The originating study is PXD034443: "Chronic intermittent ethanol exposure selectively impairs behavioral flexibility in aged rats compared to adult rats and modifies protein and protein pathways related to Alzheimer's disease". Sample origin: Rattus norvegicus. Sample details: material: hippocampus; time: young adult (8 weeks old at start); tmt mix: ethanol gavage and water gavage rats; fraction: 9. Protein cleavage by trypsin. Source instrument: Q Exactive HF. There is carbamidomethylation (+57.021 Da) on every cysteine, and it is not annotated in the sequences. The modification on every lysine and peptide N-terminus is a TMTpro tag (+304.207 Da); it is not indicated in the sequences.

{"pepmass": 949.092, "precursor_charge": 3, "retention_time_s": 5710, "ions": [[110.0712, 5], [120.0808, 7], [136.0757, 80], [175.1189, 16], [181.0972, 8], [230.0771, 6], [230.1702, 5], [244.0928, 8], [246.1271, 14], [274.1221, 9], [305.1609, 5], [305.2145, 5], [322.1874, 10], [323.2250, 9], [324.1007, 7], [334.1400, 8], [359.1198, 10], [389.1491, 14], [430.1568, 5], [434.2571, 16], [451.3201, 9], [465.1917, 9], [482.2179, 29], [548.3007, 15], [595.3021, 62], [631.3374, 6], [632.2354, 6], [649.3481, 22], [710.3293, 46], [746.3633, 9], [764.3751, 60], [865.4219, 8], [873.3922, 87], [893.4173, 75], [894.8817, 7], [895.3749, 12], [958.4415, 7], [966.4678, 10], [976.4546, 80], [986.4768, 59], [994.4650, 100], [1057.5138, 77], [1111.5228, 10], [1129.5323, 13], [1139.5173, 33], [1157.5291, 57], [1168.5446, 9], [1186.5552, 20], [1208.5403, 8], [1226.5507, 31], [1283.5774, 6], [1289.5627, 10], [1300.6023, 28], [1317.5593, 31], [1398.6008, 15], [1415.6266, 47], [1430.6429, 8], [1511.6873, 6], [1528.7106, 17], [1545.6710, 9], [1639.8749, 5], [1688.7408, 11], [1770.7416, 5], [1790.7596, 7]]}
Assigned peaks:
y1 +R: 175.1189
y2 +F: 322.1874
y3 +C: 482.2179
y4 +I: 595.3021
y5 +D: 710.3293
y6 +Y: 873.3922
y7 +L: 986.4768
y8 +A: 1057.5138
y9 +E: 1186.5552
y10 +N: 1300.6023
y11 +D: 1415.6266
y12 +I: 1528.7106
y13 +C: 1688.7408
b1 +E: 434.2571
b2 +N: 548.3007
b3 +T: 649.3481
b4 +D: 764.3751
b5 +E: 893.4173
b6 +T: 994.4650
b7 +Y: 1157.5291
b8 +C: 1317.5593
b9 +I: 1430.6429
b10 +D: 1545.6710
y2-NH3: 305.1609
y3-NH3: 465.1917
y9-H2O: 1168.5446
y10-NH3: 1283.5774
y11-NH3: 1398.6008
y12-NH3: 1511.6873
b3-H2O: 631.3374
b4-H2O: 746.3633
b6-H2O: 976.4546
b7-H2O: 1139.5173
b12-H2O: 1770.7416
a5: 865.4219
a6: 966.4678
a7: 1129.5323
a8: 1289.5627
internal DN: 230.0771
internal NE: 244.0928
internal CI-CO: 246.1271
internal CI: 274.1221
internal YC: 324.1007
internal DNE: 359.1198
internal CID: 389.1491
internal DNEA: 430.1568
imm(F): 120.0808
imm(Y): 136.0757
cleaved tag: 305.2145
Sequence: ENTDETYCIDNEALYDICFR (confidence 99%)
Modified residues: only the fixed ones; Backbone bonds with an ion: 19 of 19; Measured neutral mass: 2844.254 Da; Cleavage: one end was not made by the enzyme